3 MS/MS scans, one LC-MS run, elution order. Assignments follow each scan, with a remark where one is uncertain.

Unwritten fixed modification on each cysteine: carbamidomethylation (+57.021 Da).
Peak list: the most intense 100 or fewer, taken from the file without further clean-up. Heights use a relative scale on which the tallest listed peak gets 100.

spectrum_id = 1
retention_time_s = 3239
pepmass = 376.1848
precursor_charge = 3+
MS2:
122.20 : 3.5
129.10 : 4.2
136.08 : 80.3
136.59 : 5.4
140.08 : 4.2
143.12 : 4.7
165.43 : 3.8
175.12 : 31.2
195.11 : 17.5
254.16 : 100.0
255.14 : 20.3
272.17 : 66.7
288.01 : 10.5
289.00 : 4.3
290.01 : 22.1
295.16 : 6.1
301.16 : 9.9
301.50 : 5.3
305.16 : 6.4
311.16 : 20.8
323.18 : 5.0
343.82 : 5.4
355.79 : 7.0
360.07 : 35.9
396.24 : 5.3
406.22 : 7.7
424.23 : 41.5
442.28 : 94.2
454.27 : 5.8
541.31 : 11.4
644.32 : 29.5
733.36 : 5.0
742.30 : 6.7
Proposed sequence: RPS(+79.97)TYGIPR
Est. probability: 70%
Runners-up: RPST(+79.97)YGIPR (confidence 30%)
Positional isomers that this scan does not fully resolve.
Labelled peaks (top candidate):
* 136.08 = imm. Y
* 136.59 = y2^2
* 175.12 = y1
* 254.16 = b2
* 255.14 = y2-NH3
* 272.17 = y2
* 323.18 = b3-H3PO4
* 424.23 = b4-H3PO4
* 442.28 = y4
* 644.32 = b6-H3PO4
* 742.30 = b6

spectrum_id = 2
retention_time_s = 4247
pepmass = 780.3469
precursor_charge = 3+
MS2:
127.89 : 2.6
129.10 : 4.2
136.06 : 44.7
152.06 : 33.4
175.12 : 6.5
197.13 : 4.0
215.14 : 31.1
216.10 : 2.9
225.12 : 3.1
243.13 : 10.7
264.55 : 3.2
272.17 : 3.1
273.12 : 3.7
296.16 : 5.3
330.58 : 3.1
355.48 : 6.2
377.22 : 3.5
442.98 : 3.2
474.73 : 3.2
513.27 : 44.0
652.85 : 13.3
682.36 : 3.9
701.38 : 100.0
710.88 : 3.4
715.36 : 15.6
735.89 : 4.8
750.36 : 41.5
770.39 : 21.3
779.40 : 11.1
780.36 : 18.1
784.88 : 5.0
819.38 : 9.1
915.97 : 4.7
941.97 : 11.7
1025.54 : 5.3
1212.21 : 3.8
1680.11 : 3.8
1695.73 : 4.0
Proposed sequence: ELAGNTSS(+79.97)PPLS(+79.97)PGRPSPMQR
Est. probability: 90%
Modified residues: phosphorylation on S8 and phosphorylation on S12; Molecular formula: C91H153N29O37P2S
Labelled peaks:
* 175.12 = y1
* 215.14 = a2
* 216.10 = int(NT)
* 225.12 = b2-H2O
* 296.16 = b3-H2O
* 513.27 = y9^2
* 652.85 = y12-H3PO4^2
* 701.38 = y13-H3PO4^2
* 715.36 = y6
* 750.36 = y13^2
* 784.88 = y14-H3PO4^2
* 1025.54 = y9

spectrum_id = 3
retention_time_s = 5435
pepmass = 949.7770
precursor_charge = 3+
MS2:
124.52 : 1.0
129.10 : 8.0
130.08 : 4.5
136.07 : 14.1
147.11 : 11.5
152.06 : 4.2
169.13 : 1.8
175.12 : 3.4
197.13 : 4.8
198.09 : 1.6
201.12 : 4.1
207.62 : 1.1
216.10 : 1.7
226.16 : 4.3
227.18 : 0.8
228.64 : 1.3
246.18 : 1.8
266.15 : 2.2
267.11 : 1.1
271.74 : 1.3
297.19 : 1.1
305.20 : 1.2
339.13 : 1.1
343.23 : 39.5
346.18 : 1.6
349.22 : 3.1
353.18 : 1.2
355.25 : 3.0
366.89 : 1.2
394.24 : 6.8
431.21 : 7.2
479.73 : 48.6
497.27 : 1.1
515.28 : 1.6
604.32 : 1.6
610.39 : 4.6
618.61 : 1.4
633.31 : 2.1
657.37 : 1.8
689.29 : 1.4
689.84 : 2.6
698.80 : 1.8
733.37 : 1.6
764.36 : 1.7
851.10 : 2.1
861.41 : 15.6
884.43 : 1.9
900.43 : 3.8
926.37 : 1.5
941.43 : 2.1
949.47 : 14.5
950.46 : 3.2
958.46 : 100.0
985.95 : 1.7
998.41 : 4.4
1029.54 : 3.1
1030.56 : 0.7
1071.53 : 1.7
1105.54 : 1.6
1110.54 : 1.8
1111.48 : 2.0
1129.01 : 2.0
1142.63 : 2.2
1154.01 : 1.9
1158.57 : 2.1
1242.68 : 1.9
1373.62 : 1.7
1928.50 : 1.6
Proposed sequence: LSYPPHSVS(+79.97)PTDINTSLPPMSSFHR
Est. probability: 60%
Runners-up: LSYPPHS(+79.97)VSPTDINTSLPPMSSFHR (confidence 20%); anything else (confidence 20%)
Positional isomers that this scan does not fully resolve.
Labelled peaks (top candidate):
* 136.07 = imm. Y
* 175.12 = y1
* 198.09 = int(NT-H2O)
* 201.12 = b2
* 216.10 = int(NT)
* 346.18 = b3-H2O
* 431.21 = y7^2
* 479.73 = y8^2
* 633.31 = y5
* 764.36 = y6
* 861.41 = y7
* 941.43 = y8-NH3
* 958.46 = y8
* 1071.53 = y9
* 1158.57 = y10

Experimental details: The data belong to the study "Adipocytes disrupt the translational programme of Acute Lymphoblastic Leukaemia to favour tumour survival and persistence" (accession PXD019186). The sample material stems from Homo sapiens. Conditions of this sample: strain: Nalm-6; material: leukaemia cells isolated from co-culture; health: acute lymphoblastic leukaemia; medium: RPMI 1640 with 10% FBS; extract: phosphopeptides (TiO2 enrichment). Enzyme: trypsin. The measurements were made on Q Exactive.